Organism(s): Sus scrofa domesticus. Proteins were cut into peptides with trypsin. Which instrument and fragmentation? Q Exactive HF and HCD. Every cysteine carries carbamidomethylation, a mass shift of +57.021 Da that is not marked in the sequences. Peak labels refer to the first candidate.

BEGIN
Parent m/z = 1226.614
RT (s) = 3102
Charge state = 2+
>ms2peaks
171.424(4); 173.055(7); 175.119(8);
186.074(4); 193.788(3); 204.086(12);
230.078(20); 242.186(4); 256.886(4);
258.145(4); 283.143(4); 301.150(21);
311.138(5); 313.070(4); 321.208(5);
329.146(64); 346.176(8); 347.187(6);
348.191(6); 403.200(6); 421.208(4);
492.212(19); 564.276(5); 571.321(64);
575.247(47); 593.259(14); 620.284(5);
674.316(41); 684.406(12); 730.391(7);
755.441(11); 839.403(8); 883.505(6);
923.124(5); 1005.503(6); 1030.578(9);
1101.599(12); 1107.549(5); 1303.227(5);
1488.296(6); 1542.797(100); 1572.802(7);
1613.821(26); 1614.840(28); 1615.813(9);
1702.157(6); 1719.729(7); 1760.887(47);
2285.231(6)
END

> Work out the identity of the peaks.
173.055 -> b1+, 175.119 -> y1+, 230.078 -> b2+, 301.150 -> a3+, 311.138 -> b3-H2O+, 329.146 -> b3+, 348.191 -> int TVF, 421.208 -> int GVYT, 492.212 -> b4+, 571.321 -> y5+, 575.247 -> b5-H2O+, 593.259 -> b5+, 674.316 -> b6-H2O+, 684.406 -> y6+, 755.441 -> y7+, 839.403 -> b7+, 883.505 -> y8+, 1030.578 -> y9+, 1101.599 -> y10+, 1542.797 -> y14+, 1613.821 -> y15+, 1760.887 -> y16+

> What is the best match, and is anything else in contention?
[Carbamyl]-EGVYTVFAPTNEAFQALPLGER 0.90

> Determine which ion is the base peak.
Identity of m/z 1542.797: y14+ - the last 14 residues (PTNEAFQALPLGER), charge 1+.

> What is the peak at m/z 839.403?
The ion at m/z 839.403 is b7+, corresponding to the first 7 residues (EGVYTVF), charge 1+.

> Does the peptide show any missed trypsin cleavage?
None.